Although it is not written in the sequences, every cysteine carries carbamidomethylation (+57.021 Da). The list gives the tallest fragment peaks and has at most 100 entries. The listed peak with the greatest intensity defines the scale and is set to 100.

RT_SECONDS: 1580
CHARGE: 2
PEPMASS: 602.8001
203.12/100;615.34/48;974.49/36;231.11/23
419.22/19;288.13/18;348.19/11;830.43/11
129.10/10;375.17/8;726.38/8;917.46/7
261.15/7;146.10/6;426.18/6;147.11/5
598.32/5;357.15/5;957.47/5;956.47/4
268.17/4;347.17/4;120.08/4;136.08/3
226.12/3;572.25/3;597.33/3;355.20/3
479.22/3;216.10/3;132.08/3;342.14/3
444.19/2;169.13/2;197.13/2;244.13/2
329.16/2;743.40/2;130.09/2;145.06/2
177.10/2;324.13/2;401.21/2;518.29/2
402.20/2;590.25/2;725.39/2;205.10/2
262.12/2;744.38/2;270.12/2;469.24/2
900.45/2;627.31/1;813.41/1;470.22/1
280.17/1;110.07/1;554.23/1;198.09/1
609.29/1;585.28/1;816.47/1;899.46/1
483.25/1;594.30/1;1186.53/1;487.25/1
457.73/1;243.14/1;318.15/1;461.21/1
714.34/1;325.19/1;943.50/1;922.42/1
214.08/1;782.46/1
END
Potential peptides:
* (+26)-GFGSSQPVASNK, probability 0.85
* none of these, probability 0.15
Modifications: an acetaldehyde adduct on the N-terminus
Mass error: -2.3 ppm
Share of listed intensity explained: 88%
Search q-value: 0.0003
Source protein: OmpA/MotB domain protein (Fjoh_0697, A5FM39)
Location: 452-463
Protein's organism: Flavobacterium johnsoniae
Stretches of unproven order: G1-F2
Interpreted peaks: 203.12 = a2 | 615.34 = y6 | 974.49 = y10 | 231.11 = b2 | 419.22 = y4 | 288.13 = b3 | 348.19 = y3 | 830.43 = y8 | 129.10 = y1-H2O | 375.17 = b4 | 726.38 = y7-NH3 | 917.46 = y9 | 261.15 = y2 | 147.11 = y1 | 598.32 = y6-NH3 | 357.15 = b4-H2O | 957.47 = y10-NH3 | 956.47 = y10-H2O | 268.17 = internal PVA | 347.17 = a4 | 120.08 = F immonium | 226.12 = internal QP | 572.25 = b6-H2O | 597.33 = y6-H2O | 355.20 = internal PVAS | 216.10 = internal SQ | 444.19 = b5-H2O | 169.13 = internal PV-CO | 197.13 = internal PV | 244.13 = y2-NH3 | 743.40 = y7 | 130.09 = y1-NH3 | 145.06 = internal GS | 177.10 = internal FG-CO | 401.21 = y4-H2O | 518.29 = y5 | 402.20 = y4-NH3 | 590.25 = b6 | 725.39 = y7-H2O | 205.10 = internal FG | 270.12 = b3-H2O | 469.24 = internal PVASN | 900.45 = y9-NH3 | 813.41 = y8-NH3 | 198.09 = internal SQ-H2O | 899.46 = y9-H2O | 243.14 = y2-H2O | 325.19 = internal QPV

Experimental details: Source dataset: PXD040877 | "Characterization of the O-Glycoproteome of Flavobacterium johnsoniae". The sample comes from Flavobacterium johnsoniae UW101. Conditions of this sample: strain: UW101; extract: SDS-PAGE gel bands, trypsin digest. The peptides result from digestion with trypsin. MS/MS acquired on Orbitrap Fusion Lumos.